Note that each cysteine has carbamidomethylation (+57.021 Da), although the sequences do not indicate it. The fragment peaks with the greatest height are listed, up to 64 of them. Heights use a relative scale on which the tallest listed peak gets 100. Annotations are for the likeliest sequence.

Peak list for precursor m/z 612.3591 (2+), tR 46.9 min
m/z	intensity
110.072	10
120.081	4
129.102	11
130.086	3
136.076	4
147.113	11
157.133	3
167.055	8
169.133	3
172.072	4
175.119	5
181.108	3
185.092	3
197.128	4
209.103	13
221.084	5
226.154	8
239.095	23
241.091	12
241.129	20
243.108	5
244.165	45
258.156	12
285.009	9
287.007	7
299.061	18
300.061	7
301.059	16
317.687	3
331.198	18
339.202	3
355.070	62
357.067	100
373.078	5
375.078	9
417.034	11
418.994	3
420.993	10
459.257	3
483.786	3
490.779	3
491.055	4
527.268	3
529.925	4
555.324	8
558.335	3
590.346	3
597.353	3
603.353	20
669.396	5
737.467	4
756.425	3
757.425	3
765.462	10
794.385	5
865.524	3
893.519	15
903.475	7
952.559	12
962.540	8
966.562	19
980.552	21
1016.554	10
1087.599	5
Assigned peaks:
147.113 → y1
244.165 → y2
331.198 → y3
459.257 → y4
669.396 → y6
756.425 → y7
966.562 → y9
483.786 → y9 2+
258.156 → b2
555.324 → b5
765.462 → b7
893.519 → b8
980.552 → b9
490.779 → b9 2+
129.102 → y1-H2O
130.086 → y1-NH3
226.154 → y2-H2O
241.129 → b2-NH3
317.687 → b6-H2O 2+
962.540 → b9-H2O
737.467 → a7
865.524 → a8
952.559 → a9
603.353 → precursor-H2O 2+
339.202 → internal-PLQ
Best match: TRPLSPLQSPK, 99%
Chemical formula: C54H94N16O16
Calculated mass: 1222.7034 Da
Error: +0.2 ppm
Bond coverage: 7 of 10
Taxon: Phaffia rhodozyma
Observed mass: 1222.704 Da
Order not fixed by the main ion series: T1-R2, P3-L4, P6-L7

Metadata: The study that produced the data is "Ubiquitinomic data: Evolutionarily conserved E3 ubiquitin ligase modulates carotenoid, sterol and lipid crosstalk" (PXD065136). The biological material was derived from Phaffia rhodozyma. Conditions of this sample: strain: CBS 6938; genotype: wild type; material: cells; time: 12 h culture; extract: K-ε-GG ubiquitin remnant peptide enrichment. The digesting enzyme was trypsin. MS instrument: Q Exactive HF-X | fragmentation: HCD.